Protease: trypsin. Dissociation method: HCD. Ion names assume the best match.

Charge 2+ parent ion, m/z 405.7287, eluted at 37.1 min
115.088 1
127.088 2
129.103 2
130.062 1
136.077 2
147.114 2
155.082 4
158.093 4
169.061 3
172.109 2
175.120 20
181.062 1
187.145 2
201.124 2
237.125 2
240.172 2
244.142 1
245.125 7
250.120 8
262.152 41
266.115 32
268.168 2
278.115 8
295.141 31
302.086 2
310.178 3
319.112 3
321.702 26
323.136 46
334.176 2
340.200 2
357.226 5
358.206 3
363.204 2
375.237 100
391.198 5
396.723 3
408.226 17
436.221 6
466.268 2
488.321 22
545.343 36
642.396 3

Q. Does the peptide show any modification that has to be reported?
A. Yes, the peptide carries cyclisation to pyroglutamate on the N-terminus.

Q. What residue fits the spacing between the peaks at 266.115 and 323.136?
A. Spacing 57.021 -> glycine (G), residue mass 57.021.

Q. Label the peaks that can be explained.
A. {"int. GP-CO": 127.088, "int. GP": 155.082, "y(1)-NH3": 158.093, "b(2)": 169.061, "y(1)": 175.120, "int. LS": 201.124, "y(2)-H2O": 244.142, "y(2)-NH3": 245.125, "y(2)": 262.152, "b(3)": 266.115, "int. PGL": 268.168, "a(4)": 295.141, "y(6)++": 321.702, "b(4)": 323.136, "y(3)-H2O": 357.226, "y(3)-NH3": 358.206, "y(3)": 375.237, "precursor-H2O++": 396.723, "a(5)": 408.226, "b(5)": 436.221, "y(4)": 488.321, "y(5)": 545.343, "y(6)": 642.396}

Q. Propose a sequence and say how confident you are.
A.
1. [Gln->pyro-Glu]-QGPGLLSR	0.99

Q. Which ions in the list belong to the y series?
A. y1, y2, y3, y4, y5 and y6.

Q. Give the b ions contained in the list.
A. b2, b3, b4 and b5.

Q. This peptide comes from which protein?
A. Sorting nexin-7 (SNX7, Q9UNH6), residues 157 to 164.